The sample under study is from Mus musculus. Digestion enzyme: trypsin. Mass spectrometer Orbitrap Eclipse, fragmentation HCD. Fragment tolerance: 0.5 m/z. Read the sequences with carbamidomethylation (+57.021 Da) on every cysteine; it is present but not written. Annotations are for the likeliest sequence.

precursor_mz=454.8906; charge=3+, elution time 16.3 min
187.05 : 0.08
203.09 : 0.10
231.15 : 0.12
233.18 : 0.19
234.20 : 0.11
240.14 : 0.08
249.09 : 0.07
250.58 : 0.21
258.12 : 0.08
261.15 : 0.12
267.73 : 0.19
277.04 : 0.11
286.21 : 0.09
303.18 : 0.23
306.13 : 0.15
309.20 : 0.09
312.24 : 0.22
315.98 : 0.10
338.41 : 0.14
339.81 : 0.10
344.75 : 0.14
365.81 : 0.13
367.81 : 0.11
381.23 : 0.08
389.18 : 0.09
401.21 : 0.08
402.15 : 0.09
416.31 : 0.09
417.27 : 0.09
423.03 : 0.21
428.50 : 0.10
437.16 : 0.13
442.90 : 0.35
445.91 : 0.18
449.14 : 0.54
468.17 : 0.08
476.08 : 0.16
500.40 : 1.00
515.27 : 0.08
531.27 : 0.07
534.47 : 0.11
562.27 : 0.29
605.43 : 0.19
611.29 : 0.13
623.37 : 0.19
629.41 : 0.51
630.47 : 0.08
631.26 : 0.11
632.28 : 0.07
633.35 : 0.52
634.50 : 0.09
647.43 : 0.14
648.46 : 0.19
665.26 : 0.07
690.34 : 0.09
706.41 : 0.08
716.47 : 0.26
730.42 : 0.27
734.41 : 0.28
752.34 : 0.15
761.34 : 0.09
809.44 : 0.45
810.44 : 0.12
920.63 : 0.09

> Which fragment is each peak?
500.40 y4 | 633.35 b5 | 629.41 y5 | 442.90 y3 | 562.27 b4 | 734.41 b6 | 730.42 y6 | 303.18 b2-NH3 | 312.24 y2 | 365.81 y6^2+ | 367.81 b6^2+ | 634.50 b5 isotope | 920.63 b8 | 401.21 y7^2+ | 630.47 y5 isotope

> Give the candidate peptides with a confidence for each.
1) YRELATEGMHR	firm, 99%